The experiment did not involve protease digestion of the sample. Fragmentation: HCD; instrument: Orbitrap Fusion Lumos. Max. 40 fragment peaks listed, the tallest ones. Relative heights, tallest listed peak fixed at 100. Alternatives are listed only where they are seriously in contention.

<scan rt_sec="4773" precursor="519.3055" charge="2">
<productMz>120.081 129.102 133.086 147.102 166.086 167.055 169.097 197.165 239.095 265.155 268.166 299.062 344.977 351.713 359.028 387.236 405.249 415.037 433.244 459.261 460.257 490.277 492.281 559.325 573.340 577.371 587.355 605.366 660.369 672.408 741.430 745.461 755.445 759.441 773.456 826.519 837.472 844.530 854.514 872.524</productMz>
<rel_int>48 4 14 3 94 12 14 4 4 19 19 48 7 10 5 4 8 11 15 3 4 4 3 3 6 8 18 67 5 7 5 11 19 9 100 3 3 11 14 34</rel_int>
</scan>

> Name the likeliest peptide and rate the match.
KYLSIPAVF (very strong)

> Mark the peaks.
773.456 -> b7, 166.086 -> y1, 605.366 -> b5, 120.081 -> imm. F, 872.524 -> b8, 268.166 -> internal PAV, 265.155 -> y2, 755.445 -> b7-H2O, 587.355 -> b5-H2O, 433.244 -> y4, 854.514 -> b8-H2O, 169.097 -> internal PA, 745.461 -> a7, 844.530 -> a8, 351.713 -> b6++, 577.371 -> a5, 405.249 -> b3, 492.281 -> b4

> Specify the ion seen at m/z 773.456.
Ion b7 is the peak at m/z 773.456: the first 7 residues (KYLSIPA), charge 1+.

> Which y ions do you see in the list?
y1, y2 and y4.